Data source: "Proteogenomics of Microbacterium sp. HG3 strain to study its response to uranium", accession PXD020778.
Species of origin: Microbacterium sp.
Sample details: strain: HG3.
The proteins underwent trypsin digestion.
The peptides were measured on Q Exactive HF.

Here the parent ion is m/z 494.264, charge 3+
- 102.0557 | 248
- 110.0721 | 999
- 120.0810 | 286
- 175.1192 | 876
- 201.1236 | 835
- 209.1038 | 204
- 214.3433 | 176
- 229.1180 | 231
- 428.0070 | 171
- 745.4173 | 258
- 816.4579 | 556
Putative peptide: VELDAHADALTAVR
Certainty: 90%
Modifications: none
Neutral mass: 1479.770 Da
Residues the ladder does not order: V1-E2, L3-H6, D8-V13
Ion assignments: [(102.06, "imm(E)"), (110.07, "imm(H)"), (175.12, "y1"), (201.12, "a2"), (209.10, "internal AH"), (229.12, "b2"), (745.42, "y7"), (816.46, "y8")]